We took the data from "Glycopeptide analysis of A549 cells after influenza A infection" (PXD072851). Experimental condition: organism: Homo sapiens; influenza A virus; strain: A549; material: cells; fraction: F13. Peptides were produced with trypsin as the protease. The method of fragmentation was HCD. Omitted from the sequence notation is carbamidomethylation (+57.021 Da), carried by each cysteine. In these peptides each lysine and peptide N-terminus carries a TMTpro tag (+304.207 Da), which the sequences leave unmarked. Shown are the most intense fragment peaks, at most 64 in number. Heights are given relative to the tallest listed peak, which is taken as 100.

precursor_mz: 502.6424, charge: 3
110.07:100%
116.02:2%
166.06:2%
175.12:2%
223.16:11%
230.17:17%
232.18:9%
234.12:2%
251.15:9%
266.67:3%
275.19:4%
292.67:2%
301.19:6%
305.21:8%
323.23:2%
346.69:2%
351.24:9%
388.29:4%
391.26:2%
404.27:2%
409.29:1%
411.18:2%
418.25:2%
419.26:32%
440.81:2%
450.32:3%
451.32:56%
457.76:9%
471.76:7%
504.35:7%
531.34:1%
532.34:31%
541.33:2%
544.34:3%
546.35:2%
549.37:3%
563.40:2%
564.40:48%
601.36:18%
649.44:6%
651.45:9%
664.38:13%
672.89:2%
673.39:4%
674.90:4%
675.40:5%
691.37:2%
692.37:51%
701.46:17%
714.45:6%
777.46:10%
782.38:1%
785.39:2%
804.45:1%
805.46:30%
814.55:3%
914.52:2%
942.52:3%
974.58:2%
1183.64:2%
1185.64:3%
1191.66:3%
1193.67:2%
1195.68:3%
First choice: NLCLHLK, 99%
Modified residues: only the fixed ones
Mass error: +0.6 ppm
Matched intensity: 74%
Cleavages seen: 6 of 6
Protein: Superkiller complex protein 3 (SKIC3, Q6PGP7)
Protein's organism: Homo sapiens
Measured neutral mass: 1504.905 Da
Order not shown by the fragments: none
Peak annotations:
110.07 → imm(H)
451.32 → y1
692.37 → b3
564.40 → y2
419.26 → b1
532.34 → b2
805.46 → b4
701.46 → y3
664.38 → a3
223.16 → internal LH-CO
777.46 → a4
251.15 → internal LH
351.24 → y3++
305.21 → whole tag
471.76 → b5++
504.35 → a2
814.55 → y4
942.52 → b5
544.34 → y6++
411.18 → internal CLH
914.52 → a5
974.58 → y5
391.26 → a1